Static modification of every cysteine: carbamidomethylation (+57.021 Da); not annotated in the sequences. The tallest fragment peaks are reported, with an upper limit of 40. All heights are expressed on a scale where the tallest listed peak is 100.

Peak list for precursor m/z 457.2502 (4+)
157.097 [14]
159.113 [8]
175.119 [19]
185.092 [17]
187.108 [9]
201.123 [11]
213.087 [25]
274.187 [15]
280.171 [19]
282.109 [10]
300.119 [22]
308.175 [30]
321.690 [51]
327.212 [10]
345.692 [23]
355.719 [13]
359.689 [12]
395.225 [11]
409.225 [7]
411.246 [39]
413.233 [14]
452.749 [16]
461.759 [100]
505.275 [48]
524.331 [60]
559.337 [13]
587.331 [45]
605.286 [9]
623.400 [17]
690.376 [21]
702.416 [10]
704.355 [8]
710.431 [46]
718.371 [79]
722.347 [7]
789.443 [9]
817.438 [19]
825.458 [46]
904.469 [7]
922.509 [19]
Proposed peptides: {"LGRPYMVSPDSVLHVR": 0.99}
Modified residues: none
Molecular formula: C81H132N24O22S
Calculated monoisotopic mass: 1824.9669 Da
Mass error: +2.6 ppm
Share of listed intensity explained: 84%
Bond coverage: 12 of 15
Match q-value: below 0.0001
Order not fixed by the main ion series: L1-R3, P4-Y5
Peak annotations: [(175.119, "y1 +R"), (274.187, "y2 +V"), (411.246, "y3 +H"), (524.331, "y4 +L"), (623.400, "y5 +V"), (710.431, "y6 +S"), (355.719, "y6(2+)"), (825.458, "y7 +D"), (413.233, "y7(2+)"), (922.509, "y8 +P"), (461.759, "y8(2+)"), (308.175, "y8(3+)"), (505.275, "y9(2+) +S"), (327.212, "b3 +LGR"), (587.331, "b5 +PY"), (718.371, "b6 +M"), (359.689, "b6(2+)"), (817.438, "b7 +V"), (409.225, "b7(2+)"), (904.469, "b8 +S"), (559.337, "a5"), (690.376, "a6"), (789.443, "a7"), (452.749, "precursor-H2O(4+)"), (157.097, "int SP-CO"), (159.113, "int VS-CO"), (185.092, "int SP"), (187.108, "int VS"), (213.087, "int PD"), (282.109, "int SPD-H2O"), (300.119, "int SPD")]

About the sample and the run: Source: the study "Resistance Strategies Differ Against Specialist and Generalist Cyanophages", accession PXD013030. Sample conditions: organism: Synechococcus; treatment: cyanophage infection. Cleaved with trypsin. Measured on Q Exactive (HCD).